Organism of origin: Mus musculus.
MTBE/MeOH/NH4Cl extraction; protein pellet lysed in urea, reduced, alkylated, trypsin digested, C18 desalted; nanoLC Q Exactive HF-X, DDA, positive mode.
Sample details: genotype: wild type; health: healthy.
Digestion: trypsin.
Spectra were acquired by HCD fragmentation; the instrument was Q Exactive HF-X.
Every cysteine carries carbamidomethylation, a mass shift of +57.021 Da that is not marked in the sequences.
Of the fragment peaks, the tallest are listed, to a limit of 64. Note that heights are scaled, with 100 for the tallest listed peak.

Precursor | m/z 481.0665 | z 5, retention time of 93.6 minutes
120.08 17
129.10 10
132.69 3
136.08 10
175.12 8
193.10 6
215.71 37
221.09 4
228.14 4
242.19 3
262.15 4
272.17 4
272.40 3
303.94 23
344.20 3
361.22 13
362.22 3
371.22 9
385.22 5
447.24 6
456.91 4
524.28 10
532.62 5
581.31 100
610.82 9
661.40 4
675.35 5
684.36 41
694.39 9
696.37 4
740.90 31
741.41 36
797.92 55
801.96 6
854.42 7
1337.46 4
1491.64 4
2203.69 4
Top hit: IRDLKDPHSSAFLNLIGYVSR 99%
Modified residues: none
Calculated mass: 2400.2914 Da
Share of listed intensity explained: 67%
Taxon: Mus musculus
Observed mass: 2400.296 Da
Peak annotations:
581.31 y5
797.92 b14^2
684.36 b12^2
740.90 b13^2
120.08 Imm-F
361.22 y3
136.08 Imm-Y
524.28 y4
694.39 y6
371.22 b6^2
610.82 b11^2
175.12 y1
193.10 internal GY-CO
385.22 b3
675.35 b12-H2O^2
262.15 y2
221.09 internal GY
228.14 internal LN
344.20 y3-NH3
242.19 internal LK